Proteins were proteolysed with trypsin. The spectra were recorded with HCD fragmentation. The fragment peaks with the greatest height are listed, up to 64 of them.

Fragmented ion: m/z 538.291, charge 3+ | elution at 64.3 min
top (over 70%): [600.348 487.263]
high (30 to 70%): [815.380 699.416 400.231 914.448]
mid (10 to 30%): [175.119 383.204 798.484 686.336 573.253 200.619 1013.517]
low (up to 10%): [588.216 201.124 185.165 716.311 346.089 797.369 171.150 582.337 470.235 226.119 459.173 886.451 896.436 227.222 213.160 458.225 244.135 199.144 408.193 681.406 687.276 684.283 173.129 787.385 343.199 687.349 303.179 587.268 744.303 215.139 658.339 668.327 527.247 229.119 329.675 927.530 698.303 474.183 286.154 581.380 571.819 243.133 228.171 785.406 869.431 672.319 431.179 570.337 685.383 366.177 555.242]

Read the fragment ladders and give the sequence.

The precursor m/z of 538.291 at charge 3+ translates to a neutral mass of 1611.851 Da.

y ions in order from the C-terminus, measured from water plus a proton (19.018):
y1 175.119: +156.101 = R
y2 303.179: +128.060 = Q
y3 400.231: +97.052 = P
y4 487.263: +87.032 = S
y5 600.348: +113.085 = L/I
y6 699.416: +99.068 = V
y7 798.484: +99.068 = V
y8 927.530: +129.046 = E
From: last y ion; to: whole peptide (MH+); difference: 685.33 = an unread stretch

The b series is read from the N-terminus and starts from a proton (1.007):
b2 228.171: +227.164 = a mass that would fit K + V
b3 343.199: +115.028 = D
b4 458.225: +115.026 = D
b5 573.253: +115.028 = D
b6 686.336: +113.083 = L/I
b7 815.380: +129.044 = E
b8 914.448: +99.068 = V
b9 1013.517: +99.069 = V

Partial sequence: (227.164 Da)DDDLEVVLSPQR. Any L could be I.

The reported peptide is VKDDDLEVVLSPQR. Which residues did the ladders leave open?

The gap of 227.164 is VK, calculated 227.163.
Total: 1611.847 Da calculated, 1611.851 Da from the precursor.

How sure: 0.99
Peak labels: {"int VV-CO": 171.150, "int LS-CO": 173.129, "y1": 175.119, "int VL-CO": 185.165, "int VV": 199.144, "y3++": 200.619, "int LS": 201.124, "int VL": 213.160, "int LE-CO": 215.139, "int PQ": 226.119, "b2": 228.171, "int DL": 229.119, "int LE": 243.133, "y4++": 244.135, "y2-NH3": 286.154, "y2": 303.179, "b3": 343.199, "int DDD": 346.089, "y3-NH3": 383.204, "y3": 400.231, "b7++": 408.193, "b4": 458.225, "int DDDL": 459.173, "y4-NH3": 470.235, "int KDDD": 474.183, "y4": 487.263, "b5-H2O": 555.242, "b5": 573.253, "y5-H2O": 582.337, "y5": 600.348, "a6": 658.339, "b6-H2O": 668.327, "y6-H2O": 681.406, "b6": 686.336, "y6": 699.416, "a7": 787.385, "b7-H2O": 797.369, "y7": 798.484, "b7": 815.380, "a8": 886.451, "b8-H2O": 896.436, "b8": 914.448, "y8": 927.530, "b9": 1013.517}